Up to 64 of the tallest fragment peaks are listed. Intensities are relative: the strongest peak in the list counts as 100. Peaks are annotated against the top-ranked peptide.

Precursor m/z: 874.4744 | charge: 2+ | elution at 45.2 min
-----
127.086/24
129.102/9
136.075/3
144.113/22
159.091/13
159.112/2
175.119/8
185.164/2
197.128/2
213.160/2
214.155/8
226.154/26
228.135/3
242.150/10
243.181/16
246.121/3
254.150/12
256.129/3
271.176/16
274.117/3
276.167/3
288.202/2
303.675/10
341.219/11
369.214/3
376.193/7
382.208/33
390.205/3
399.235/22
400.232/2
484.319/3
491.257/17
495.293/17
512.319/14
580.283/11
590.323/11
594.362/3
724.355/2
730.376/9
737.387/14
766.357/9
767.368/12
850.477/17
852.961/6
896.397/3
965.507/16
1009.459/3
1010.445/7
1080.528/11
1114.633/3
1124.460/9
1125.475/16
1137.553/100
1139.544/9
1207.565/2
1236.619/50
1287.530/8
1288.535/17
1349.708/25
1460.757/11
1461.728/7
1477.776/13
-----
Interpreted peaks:
y1+ +R	175.12
y2+ +T	276.17
y3+ +N	390.21
y4+ +T	491.26
y5+ +V	590.32
y6+ +F	737.39
y7+ +L	850.48
y8+ +D	965.51
y9+ +D	1080.53
y10+ +G	1137.55
y11+ +V	1236.62
y12+ +L	1349.71
y13+ +Q	1477.78
b2+ +K(+43.01)V	271.18
b3+ +Q	399.24
b4+ +L	512.32
y13-H2O++	730.38
b2-NH3+	254.15
b3-NH3+	382.21
b4-NH3+	495.29
b5-NH3+	594.36
a1+	144.11
a2+	243.18
internal LV-CO	185.16
internal LV	213.16
internal QL-CO	214.16
internal VQ	228.14
internal QL	242.15
internal VQL	341.22
Potential peptides:
* K(+43.01)VQLVGDDLFVTNTR - 0.85
Mods: carbamylation on K1; Formula: C76H126N22O25; Calculated mass: 1746.9264 Da; Bonds covered: 13 of 14; Residues the ladder does not order: K1-V2

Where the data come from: The sample derives from Burkholderia sp. H5.7(2011). Sample details: strain: SRS-46; genome: SAMN08567954; material: cells; treatment: uranyl nitrate; dose: 1000 µM uranium; time: 1 day; medium: 4 M medium with 0.04% yeast extract. Digestion: trypsin. Mass spectrometer: Q Exactive.